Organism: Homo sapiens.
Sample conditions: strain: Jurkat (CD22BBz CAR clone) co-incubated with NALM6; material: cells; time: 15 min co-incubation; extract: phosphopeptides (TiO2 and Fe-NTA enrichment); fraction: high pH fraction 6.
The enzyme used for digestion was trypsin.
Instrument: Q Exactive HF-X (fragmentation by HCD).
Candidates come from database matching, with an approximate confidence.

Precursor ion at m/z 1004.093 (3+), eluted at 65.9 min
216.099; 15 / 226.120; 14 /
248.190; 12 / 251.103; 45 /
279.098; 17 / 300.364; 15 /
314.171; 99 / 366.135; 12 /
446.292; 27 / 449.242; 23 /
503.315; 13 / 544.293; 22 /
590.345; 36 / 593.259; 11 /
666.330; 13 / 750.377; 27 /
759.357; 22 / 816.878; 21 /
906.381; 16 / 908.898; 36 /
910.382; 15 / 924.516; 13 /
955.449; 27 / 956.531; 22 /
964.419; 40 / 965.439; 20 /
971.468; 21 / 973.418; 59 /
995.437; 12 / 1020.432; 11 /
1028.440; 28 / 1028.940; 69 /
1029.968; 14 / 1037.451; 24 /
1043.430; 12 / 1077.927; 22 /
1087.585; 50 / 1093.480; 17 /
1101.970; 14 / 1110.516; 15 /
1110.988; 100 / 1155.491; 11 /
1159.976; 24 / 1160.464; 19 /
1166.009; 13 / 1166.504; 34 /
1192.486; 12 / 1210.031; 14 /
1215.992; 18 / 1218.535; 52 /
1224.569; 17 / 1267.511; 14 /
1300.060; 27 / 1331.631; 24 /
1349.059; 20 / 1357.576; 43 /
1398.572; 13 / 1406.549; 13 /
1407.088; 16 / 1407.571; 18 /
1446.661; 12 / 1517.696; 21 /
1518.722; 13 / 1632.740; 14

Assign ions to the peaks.
y20-H3PO4^2 (1110.988), b3 (314.171), y18-H3PO4^2 (973.418), y22-H3PO4^2 (1218.535), y10 (1087.585), int. YS (251.103), y24-H3PO4^2 (1357.576), y6 (590.345), y17-H3PO4^2 (908.898), y23-H3PO4^2 (1300.060), y4 (446.292), y20^2 (1159.976), y12 (1331.631), y19-H3PO4^2 (1037.451), y10^2 (544.293), y19-NH3^2 (1077.927), y14^2 (759.357), y15^2 (816.878), y14 (1517.696), y23^2 (1349.059), int. DY (279.098), y25-H3PO4^2 (1407.088), int. SQ (216.099), y15 (1632.740), y22^2 (1267.511), y5 (503.315), y12^2 (666.330), y24^2 (1406.549), y9 (924.516), y13 (1446.661)

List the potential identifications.
VVDYSQFQES[Phospho]DDADEDYGR[Label:13C(6)]DSGPPTK[Label:2H(4)]
Conf.: secure, 99%

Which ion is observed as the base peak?
m/z 1110.988 is y20-H3PO4^2: the last 20 residues (FQESDDADEDYGRDSGPPTK), charge 2+ after loss of phosphoric acid.

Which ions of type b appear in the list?
b3.

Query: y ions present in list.
y4, y5, y6, y9, y10, y12, y13, y14, y15, y20, y22, y23 and y24.

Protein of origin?
Nuclear ubiquitous casein and cyclin-dependent kinase substrate 1 (NUCKS1, Q9H1E3), residues 10 to 35.